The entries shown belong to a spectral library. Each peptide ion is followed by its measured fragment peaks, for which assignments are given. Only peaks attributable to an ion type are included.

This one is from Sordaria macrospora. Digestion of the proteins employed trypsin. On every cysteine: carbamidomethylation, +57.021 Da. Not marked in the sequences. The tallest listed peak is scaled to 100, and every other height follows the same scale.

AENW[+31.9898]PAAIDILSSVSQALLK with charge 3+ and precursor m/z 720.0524
932.542[100] (y9)
1000.436[69] (b9)
659.409[55] (y6)
845.510[44] (y8)
772.320[40] (b7)
1045.626[33] (y10)
468.246[31] (internal-PAAID)
758.474[23] (y7)
533.198[18] (b4)
885.402[17] (b8)
260.196[13] (y2)
229.118[13] (internal-ID)
201.123[12] (internal-LS)
701.285[12] (b6)
1113.507[11] (b10)
444.316[10] (y4)
287.135[9] (a3)
755.299[8] (b7-NH3)
373.281[8] (y3)
572.376[7] (y5)
240.134[6] (internal-PAA)
315.128[5] (b3)
169.098[4] (internal-PA)
400.219[3] (internal-SQAL)
684.263[3] (b6-NH3)
333.119[3] (internal-NW[+31.9898])
983.420[3] (b9-NH3)
555.349[3] (y5-NH3)
914.527[3] (y9-H2O)
201.087[3] (b2)
216.098[3] (internal-SQ)
868.385[3] (b8-NH3)
300.155[3] (internal-AID)
Confidence: highly likely, 90%

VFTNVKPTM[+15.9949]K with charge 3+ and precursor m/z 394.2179
120.081[100] (imm(F))
129.102[91] (y1-H2O)
84.081[60] (imm(K-NH3))
492.248[51] (y4)
219.149[42] (a2)
147.113[33] (y1)
620.345[31] (y5)
428.252[31] (y4-CH4SO)
130.086[27] (y1-NH3)
1017.569[20] (y9-CH4SO)
467.754[19] (y8++)
541.291[18] (y9++)
435.756[18] (y8-CH4SO++)
833.447[17] (y7)
719.407[14] (y6)
556.341[13] (y5-CH4SO)
474.237[12] (y4-H2O)
769.452[12] (y7-CH4SO)
363.165[9] (internal-FTN)
417.229[9] (y7++)
Confidence: almost certain, 98%